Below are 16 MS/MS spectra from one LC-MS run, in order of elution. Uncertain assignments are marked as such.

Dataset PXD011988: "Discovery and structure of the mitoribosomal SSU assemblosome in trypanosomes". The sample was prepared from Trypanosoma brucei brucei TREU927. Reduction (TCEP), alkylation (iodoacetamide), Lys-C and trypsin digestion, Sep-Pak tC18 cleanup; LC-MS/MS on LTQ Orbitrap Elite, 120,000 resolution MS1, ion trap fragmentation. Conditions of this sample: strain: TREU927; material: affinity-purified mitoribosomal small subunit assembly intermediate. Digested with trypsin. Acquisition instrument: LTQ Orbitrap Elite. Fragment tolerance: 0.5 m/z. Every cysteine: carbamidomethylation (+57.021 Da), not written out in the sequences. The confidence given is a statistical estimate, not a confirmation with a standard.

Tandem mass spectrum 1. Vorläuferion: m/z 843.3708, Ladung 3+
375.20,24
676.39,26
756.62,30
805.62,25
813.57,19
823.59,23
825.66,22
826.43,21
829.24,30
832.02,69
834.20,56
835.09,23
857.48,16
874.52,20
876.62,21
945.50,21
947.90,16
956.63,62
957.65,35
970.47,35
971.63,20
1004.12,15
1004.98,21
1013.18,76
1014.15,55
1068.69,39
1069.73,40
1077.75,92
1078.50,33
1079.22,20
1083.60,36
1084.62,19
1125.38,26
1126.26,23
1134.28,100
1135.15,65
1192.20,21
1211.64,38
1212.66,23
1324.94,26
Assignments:
676.39: y6
1069.73: y9 +TYE
876.62: y16²⁺
956.63: y17²⁺ +C
1013.18: y18²⁺ +L
1077.75: y19²⁺ +E
756.62: y20³⁺ +I
375.20: b3 +NFI
970.47: b17²⁺
1004.12: y18-H2O²⁺
805.62: y7 or y21³⁺
1134.28: y20²⁺ or b20²⁺
Likeliest peptide: NFIELCSGNVSTDTYESGNRDK plus a sodium ion in place of a proton (+21.982 Da), site not determined [tentative]

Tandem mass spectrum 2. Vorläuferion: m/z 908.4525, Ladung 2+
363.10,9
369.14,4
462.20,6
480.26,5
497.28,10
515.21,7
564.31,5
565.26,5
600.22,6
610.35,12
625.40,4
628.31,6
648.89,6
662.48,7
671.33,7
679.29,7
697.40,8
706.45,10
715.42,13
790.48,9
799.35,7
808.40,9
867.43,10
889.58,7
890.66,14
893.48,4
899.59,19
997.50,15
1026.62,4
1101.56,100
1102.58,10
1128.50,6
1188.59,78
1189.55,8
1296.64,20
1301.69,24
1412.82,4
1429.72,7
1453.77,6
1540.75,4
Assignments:
363.10: y3 +SEK
462.20: y4 +V
662.48: y6 +EA
790.48: y7 +Q
889.58: y8 +V
1101.56: y10 +PD
1188.59: y11 +S
1301.69: y12 +L
1429.72: y13 +Q
808.40: y15²⁺ +N[Deamidated]A
628.31: b6
715.42: b7 +S
1026.62: b10 +PDV
1453.77: b14
1540.75: b15 +S
1412.82: y13-NH3
706.45: y13-H2O²⁺
369.14: b4-H2O
497.28: b5-H2O
610.35: b6-H2O
697.40: b7-H2O
600.22: a6
899.59: parent-H2O²⁺
1102.58: y10 M+1
1189.55: y11 M+1
Likeliest peptide: SLN[Deamidated]AQLSPDVQEAVSEK [good]; SLNAQ[Deamidated]LSPDVQEAVSEK [speculative]
Calculated monoisotopic mass: 1814.8898 Da; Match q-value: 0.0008; Organism: Trypanosoma brucei; Stretches of unproven order: S1-L2, N3-A4, P8-D9, E12-A13, E16-K17

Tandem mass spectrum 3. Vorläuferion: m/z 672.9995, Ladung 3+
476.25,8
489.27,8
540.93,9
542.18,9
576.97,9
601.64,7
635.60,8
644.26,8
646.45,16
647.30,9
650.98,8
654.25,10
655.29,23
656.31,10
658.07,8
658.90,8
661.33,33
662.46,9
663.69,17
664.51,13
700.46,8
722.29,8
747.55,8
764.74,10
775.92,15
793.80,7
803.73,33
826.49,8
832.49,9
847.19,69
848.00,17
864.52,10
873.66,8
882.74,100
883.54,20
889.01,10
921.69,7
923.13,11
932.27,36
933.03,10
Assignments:
476.25: y4
646.45: y6 +GL
747.55: y7 +T
803.73: y15²⁺
847.19: y16²⁺ +S
882.74: y17²⁺ +A
932.27: y18²⁺ +V
Likeliest peptide: GPVASYDISTLGSTGLTAER and a sodium ion in place of a proton (+21.982 Da), position not fixed by the fragments [tentative]

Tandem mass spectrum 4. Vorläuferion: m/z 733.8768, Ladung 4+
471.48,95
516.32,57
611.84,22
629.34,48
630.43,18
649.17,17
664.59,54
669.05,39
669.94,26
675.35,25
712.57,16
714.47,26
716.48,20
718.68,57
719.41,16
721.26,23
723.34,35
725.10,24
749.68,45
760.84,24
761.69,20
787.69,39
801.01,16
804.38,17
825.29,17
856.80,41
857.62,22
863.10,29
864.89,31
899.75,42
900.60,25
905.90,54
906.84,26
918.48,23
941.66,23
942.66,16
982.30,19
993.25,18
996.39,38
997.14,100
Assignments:
516.32: y5
629.34: y6 +L
941.66: y9 +PSK
471.48: y9²⁺
664.59: y13²⁺
721.26: y14²⁺ +I
749.68: y15²⁺ +G
856.80: y17²⁺ +DV
993.25: y20²⁺ +TAT
787.69: y23³⁺ +HSE[Cation:Na]
825.29: y24³⁺ +L
863.10: y25³⁺ +L
905.90: y26³⁺ +Q
669.05: b12²⁺
718.68: b13²⁺ +V
996.39: b19²⁺
630.43: y6 M+1
Likeliest peptide: AFQLLHSETATDVGIASIDPSKLPGQSK and a sodium ion in place of a proton (+21.982 Da), position not fixed by the fragments [good]
Organism: Trypanosoma brucei

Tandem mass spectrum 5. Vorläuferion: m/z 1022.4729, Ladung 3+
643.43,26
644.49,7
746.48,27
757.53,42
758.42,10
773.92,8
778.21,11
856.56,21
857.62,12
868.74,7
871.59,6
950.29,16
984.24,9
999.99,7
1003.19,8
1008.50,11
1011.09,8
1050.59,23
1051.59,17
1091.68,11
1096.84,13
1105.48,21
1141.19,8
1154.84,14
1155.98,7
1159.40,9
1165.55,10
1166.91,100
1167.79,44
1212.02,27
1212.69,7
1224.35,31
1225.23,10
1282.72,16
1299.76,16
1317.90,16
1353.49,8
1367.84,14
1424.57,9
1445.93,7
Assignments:
643.43: y5
757.53: y6 +N
856.56: y7 +V
1050.59: y9 +GH
1165.55: y10 +D
773.92: y13²⁺ +SFF
746.48: y18³⁺
1166.91: y19²⁺ +P
1224.35: y20²⁺ +D
1317.90: y22²⁺ +SV
1424.57: y24²⁺ +IT
1008.50: b17²⁺
1105.48: b19²⁺ +GH
1212.02: b21²⁺ +VN
1353.49: b23²⁺ +PW
644.49: y5 M+1
758.42: y6 M+1
857.62: y7 M+1
1051.59: y9 M+1
Likeliest peptide: GCITSVDPFRQ[Deamidated]QESFFDGHVNPWNAR [tentative]; GCITSVDPFRQQ[Deamidated]ESFFDGHVNPWNAR [tentative]
Organism: Trypanosoma brucei

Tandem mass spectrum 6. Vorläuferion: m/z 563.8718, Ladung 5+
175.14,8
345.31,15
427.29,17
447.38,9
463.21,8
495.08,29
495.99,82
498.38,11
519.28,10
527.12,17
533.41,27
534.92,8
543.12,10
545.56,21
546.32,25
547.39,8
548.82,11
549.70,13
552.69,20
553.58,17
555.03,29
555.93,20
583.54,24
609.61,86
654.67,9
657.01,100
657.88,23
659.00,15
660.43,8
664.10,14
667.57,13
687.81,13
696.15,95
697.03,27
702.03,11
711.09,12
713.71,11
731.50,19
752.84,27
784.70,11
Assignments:
175.14: y1 +R
447.38: y7²⁺
495.99: y8²⁺ +P
667.57: y11²⁺ +DLD
696.15: y12²⁺ +G
752.84: y13²⁺ +I
657.01: b13²⁺
498.38: b5 or b10²⁺
Likeliest peptide: ATHTSEGASDVAFIGDLDPHLLQNLR with a calcium ion in place of two protons (+37.947 Da) (unlocalised) [tentative]

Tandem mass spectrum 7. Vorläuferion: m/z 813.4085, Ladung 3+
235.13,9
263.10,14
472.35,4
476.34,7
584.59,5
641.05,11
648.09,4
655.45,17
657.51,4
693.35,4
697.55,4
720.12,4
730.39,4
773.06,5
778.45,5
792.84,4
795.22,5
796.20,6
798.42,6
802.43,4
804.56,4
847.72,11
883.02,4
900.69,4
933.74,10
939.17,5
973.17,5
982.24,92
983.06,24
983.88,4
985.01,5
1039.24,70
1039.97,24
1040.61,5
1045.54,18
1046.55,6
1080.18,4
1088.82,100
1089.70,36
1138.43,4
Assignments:
472.35: y4
730.39: y6 +EE
1045.54: y9 +GEE
847.72: y15²⁺
883.02: y16²⁺ +A
933.74: y17²⁺ +T
982.24: y18²⁺ +P
1039.24: y19²⁺ +N
1088.82: y20²⁺ +V
1138.43: y21²⁺ +V
263.10: b2 +YV
476.34: b4 +VN
641.05: b12²⁺
697.55: b13²⁺ +I
973.17: y18-H2O²⁺
657.51: b6-NH3
235.13: a2
1046.55: y9 M+1
Likeliest peptide: YVVNPTAVTAELIGEEEEPLSR with a sodium ion in place of a proton (+21.982 Da) (unlocalised) [tentative]

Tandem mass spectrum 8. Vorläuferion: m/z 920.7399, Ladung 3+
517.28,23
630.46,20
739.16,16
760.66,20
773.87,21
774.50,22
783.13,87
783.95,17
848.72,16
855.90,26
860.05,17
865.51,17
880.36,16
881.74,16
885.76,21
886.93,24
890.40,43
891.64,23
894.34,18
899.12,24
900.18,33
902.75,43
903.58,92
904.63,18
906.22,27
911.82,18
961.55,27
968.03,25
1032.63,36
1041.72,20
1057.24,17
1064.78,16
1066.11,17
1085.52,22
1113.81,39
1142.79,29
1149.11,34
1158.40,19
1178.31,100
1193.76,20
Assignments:
517.28: y5
630.46: y6 +L
890.40: y8 +ME
961.55: y9 +A
1032.63: y10 +A
968.03: y19²⁺
1041.72: y20²⁺ +F
1142.79: y22²⁺ +DS
1178.31: y23²⁺ +A
783.13: b15²⁺
900.18: b17²⁺ +YA
1066.11: b20²⁺ +AME
1193.76: b23²⁺ +LAA
774.50: b15-H2O²⁺
855.90: b16-H2O²⁺
1113.81: b21-H2O²⁺
1149.11: b22-H2O²⁺
Likeliest peptide: EYIADSFESTAGSNAYAAMELAAEAR plus a sodium ion in place of a proton (+21.982 Da), site not determined [tentative]

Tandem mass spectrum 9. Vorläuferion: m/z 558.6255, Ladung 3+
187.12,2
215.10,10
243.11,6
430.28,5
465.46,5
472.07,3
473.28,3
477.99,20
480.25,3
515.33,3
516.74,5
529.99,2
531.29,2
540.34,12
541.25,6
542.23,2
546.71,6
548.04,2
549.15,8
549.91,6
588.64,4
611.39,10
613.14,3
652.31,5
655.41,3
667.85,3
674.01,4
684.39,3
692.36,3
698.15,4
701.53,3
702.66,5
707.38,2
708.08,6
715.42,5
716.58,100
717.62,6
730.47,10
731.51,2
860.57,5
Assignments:
860.57: y7
611.39: y10²⁺ +PPE[Cation:K]
667.85: y11²⁺ +L
716.58: y12²⁺ +P
215.10: a2
Likeliest peptide: LEPLPPEDVLCLLK + a potassium ion in place of a proton (+37.956 Da) (site open) [tentative]

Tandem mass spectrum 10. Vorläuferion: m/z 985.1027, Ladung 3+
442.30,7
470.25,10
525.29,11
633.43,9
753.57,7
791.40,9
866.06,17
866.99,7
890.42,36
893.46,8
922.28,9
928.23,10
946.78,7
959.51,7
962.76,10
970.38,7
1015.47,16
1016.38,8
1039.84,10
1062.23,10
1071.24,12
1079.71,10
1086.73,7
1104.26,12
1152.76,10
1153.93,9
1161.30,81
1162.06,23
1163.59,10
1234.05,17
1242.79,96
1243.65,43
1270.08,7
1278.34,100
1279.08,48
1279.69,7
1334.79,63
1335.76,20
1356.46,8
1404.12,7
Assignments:
525.29: y4
791.40: y6 +EH
1163.59: y9 +WGE
866.06: y14²⁺
1015.47: y16²⁺ +WL
1079.71: y17²⁺ +Q
1161.30: y18²⁺ +Y
1242.79: y19²⁺ +Y
1278.34: y20²⁺ +A
890.42: y21³⁺ +L
928.23: y22³⁺ +I
470.25: b5
633.43: b6 +Y
1404.12: b23²⁺
959.51: y8-H2O
442.30: a5
1334.79: y21²⁺ or y11
Likeliest peptide: N[Deamidated]GILAYYQWLHCVGNWGEEHSMCK [good]
Calculated monoisotopic mass: 2952.2782 Da; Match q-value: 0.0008; Organism: Trypanosoma brucei; Stretches of unproven order: N1-G2, W9-L10, H11-N15, W16-E18, E19-H20, S21-C23

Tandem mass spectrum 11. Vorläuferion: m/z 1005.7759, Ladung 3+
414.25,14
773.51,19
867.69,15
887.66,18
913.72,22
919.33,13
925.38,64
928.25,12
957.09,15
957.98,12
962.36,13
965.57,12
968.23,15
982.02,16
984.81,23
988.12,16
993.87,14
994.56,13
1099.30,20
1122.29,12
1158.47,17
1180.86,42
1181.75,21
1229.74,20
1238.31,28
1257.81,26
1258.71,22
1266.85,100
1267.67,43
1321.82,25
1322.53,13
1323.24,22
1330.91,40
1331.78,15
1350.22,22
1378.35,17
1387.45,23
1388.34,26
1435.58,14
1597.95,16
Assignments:
773.51: y7
1099.30: y19²⁺
1180.86: y20²⁺ +Y
1238.31: y21²⁺ +D
1266.85: y22²⁺ +G
1330.91: y23²⁺ +Q
887.66: y23³⁺
1387.45: y24²⁺ +L
925.38: y24³⁺
968.23: y25³⁺ +E
965.57: b16²⁺
1122.29: b19²⁺ +ALE
1350.22: b23²⁺
1435.58: b25²⁺ +VA
Likeliest peptide: LELQGDYYMEGGMFQEALEHYGVVAK with a calcium ion in place of two protons (+37.947 Da) (unlocalised) [tentative]

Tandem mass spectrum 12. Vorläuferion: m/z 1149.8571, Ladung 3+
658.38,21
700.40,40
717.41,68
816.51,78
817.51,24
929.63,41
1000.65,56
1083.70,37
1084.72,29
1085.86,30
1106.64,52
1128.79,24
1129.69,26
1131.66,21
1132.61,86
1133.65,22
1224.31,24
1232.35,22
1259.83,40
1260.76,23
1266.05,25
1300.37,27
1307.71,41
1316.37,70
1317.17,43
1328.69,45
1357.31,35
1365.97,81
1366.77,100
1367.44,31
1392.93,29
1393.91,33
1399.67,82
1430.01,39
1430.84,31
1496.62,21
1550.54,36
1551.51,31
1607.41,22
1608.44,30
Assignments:
717.41: y6
816.51: y7 +V
929.63: y8 +L
1000.65: y9 +A
1131.66: y10 +M
1392.93: y12 +NM[Oxidation]
1085.86: y18²⁺
1496.62: y24²⁺
1129.69: b9
1224.31: b19²⁺
1259.83: b20²⁺ +A
1316.37: b21²⁺ +L
1365.97: b22²⁺ +V
1430.01: b23²⁺ +Q
1550.54: b25²⁺ +QL
1607.41: b26²⁺ +N
817.51: y7 M+1
Likeliest peptide: NVEIPHYYLFEECCAENM[Oxidation]MALVQQLNSK with an M+1 precursor [tentative]; NVEIPHYYLFEECCAEN[Deamidated]M[Oxidation]MALVQQLNSK [speculative]

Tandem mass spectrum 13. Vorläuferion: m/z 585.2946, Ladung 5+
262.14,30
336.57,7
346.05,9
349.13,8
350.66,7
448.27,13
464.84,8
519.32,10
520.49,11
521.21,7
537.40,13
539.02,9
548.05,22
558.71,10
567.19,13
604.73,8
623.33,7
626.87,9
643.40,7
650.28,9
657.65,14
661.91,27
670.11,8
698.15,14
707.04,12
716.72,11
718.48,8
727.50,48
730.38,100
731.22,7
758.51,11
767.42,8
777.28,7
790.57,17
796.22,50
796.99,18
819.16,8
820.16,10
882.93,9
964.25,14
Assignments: -
Likeliest peptide: unassigned

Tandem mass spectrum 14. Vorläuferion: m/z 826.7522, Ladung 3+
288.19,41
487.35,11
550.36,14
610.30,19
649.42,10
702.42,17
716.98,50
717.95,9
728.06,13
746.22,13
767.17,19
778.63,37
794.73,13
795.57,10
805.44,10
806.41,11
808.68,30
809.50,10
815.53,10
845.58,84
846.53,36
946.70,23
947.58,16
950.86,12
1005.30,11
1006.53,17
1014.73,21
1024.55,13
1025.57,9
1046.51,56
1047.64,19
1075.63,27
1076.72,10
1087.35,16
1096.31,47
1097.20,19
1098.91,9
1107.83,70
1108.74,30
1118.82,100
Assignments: -
Likeliest peptide: unidentified

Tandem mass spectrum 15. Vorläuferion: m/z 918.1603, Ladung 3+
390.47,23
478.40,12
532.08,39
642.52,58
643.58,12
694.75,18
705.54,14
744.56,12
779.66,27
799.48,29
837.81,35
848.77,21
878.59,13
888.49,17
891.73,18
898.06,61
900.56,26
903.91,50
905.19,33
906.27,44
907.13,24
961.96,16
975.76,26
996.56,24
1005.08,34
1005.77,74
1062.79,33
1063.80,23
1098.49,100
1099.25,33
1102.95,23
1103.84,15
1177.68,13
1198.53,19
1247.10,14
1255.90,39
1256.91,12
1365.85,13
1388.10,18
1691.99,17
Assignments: -
Likeliest peptide: none found

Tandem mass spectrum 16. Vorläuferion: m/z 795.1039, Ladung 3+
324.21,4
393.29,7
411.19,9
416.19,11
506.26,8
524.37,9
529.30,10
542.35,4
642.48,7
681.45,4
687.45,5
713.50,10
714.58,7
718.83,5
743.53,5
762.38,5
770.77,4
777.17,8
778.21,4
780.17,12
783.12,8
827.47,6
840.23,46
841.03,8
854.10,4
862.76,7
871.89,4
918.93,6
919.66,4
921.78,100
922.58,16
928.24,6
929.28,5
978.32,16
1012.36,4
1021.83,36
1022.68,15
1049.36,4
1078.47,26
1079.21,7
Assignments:
416.19: y3 +QLR
529.30: y4 +L
642.48: y5 +L
713.50: y6 +A
840.23: y15²⁺
921.78: y16²⁺ +Y
978.32: y17²⁺ +L
1021.83: y18²⁺ +S
1078.47: y19²⁺ +L
542.35: b5
928.24: b17²⁺
324.21: b3-H2O
411.19: b4-H2O
524.37: b5-H2O
687.45: b6-H2O
918.93: b17-H2O²⁺
Likeliest peptide: EVLSLYPAYGEALELALLQLR + a sodium ion in place of a proton (+21.982 Da) (site open) [tentative]